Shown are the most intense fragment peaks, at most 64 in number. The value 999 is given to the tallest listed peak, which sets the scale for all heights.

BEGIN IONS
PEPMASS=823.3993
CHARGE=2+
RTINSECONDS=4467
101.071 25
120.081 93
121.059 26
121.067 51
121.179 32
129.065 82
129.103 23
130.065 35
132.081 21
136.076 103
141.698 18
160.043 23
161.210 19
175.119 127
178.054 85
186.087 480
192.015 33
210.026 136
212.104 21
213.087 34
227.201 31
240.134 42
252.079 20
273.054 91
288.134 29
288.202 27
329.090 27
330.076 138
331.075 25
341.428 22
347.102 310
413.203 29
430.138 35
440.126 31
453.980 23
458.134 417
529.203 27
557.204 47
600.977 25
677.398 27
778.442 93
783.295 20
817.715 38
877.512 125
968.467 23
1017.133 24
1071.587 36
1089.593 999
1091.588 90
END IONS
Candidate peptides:
* C[+39.9949]EGQVPDVTFELLR (leaning, 75%)
* something unlisted (doubtful, 25%)
Neutral mass: 1644.784 Da
Peak labels: 175.119: y1; 288.202: y2; 677.398: y5; 778.442: y6; 877.512: y7; 1089.593: y9; 273.054: b2; 330.076: b3; 458.134: b4; 557.204: b5; 1071.587: y9-18; 440.126: b4-18; 430.138: a4; 186.087: internal GQ; 213.087: internal PD; 413.203: internal PDVT; 101.071: imm. Q; 120.081: imm. F

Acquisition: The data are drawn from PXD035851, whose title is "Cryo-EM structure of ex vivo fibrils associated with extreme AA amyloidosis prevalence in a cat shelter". Origin (species): Felis catus. Conditions of this sample: strain: domestic short hair; material: kidney; health: AA amyloidosis with renal failure; setting: animal shelter. Digestion enzyme: trypsin. Instrument = Q Exactive; fragmentation = HCD.